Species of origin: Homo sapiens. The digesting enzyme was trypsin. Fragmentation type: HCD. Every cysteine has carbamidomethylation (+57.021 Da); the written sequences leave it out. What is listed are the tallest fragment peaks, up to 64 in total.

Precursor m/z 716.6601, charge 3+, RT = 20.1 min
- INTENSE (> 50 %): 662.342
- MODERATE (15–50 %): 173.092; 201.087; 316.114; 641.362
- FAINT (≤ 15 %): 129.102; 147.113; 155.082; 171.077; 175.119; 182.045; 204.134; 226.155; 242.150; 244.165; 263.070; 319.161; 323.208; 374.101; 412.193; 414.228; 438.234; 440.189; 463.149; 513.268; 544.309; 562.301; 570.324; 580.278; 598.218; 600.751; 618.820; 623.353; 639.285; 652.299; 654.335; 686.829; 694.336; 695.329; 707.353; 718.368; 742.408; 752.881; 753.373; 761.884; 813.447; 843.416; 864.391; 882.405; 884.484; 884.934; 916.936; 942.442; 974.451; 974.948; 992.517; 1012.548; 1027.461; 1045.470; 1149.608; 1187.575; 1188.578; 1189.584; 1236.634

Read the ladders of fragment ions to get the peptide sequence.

The uncharged mass of the precursor at m/z 716.6601 (3+) is 2146.958 Da.

From a start of water plus a proton (19.018), the y ions read from the C-terminal end:
y1 147.113: +128.095 = K
y2 204.134: +57.021 = G
y3 319.161: +115.027 = D
y5 544.309: +225.148 = a gap that may be K + P (this step gives no order)
y6 641.362: +97.053 = P
y7 742.408: +101.046 = T
y8 813.447: +71.039 = A
y9 884.484: +71.037 = A
y10 1012.548: +128.064 = Q
y11 1149.608: +137.060 = H
y12 1236.634: +87.026 = S
Taking the last y ion from MH+ leaves 911.33 = residues not identified by this step

b series from the N-terminal end, starting value H+ (1.007):
b2 201.087: +200.080 = a gap that may be A + E (this step gives no order)
b3 316.114: +115.027 = D
b4 463.149: +147.035 = M(+15.99)

Given the precursor mass, the b ion at 463.149 and the y ion at 1236.634 break bonds that are 449.19 apart: residues not identified by this step

These singly charged ions give only part of the sequence: [200.080 Da]DM[Oxidation][449.19 Da]SHQAATP[225.148 Da]DGK.

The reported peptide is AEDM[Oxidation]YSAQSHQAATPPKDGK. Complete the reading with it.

200.080 = AE (calculated 200.080)
449.19 = YSAQ (calculated 449.191)
225.148 = PK (calculated 225.148)
Total: 2146.959 Da calculated, 2146.958 Da from the precursor.

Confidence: 99%
Labelled peaks:
y1-H2O: 129.102
y1: 147.113
a2: 173.092
b2: 201.087
y2: 204.134
int(PK): 226.155
int(DM[Oxidation]): 263.070
b3: 316.114
y3: 319.161
int(PPK): 323.208
int(PPKD): 438.234
b4: 463.149
y5: 544.309
y12²⁺: 618.820
y6-H2O: 623.353
y6: 641.362
prec-CH4SO³⁺: 695.329
y14²⁺: 718.368
y7: 742.408
y15-H2O²⁺: 752.881
y15-NH3²⁺: 753.373
y15²⁺: 761.884
y8: 813.447
y16²⁺: 843.416
y9: 884.484
y17-CH4SO²⁺: 884.934
y17²⁺: 916.936
y18-CH4SO²⁺: 942.442
y18²⁺: 974.451
y18²⁺ 13C: 974.948
y10: 1012.548
y11: 1149.608
y12: 1236.634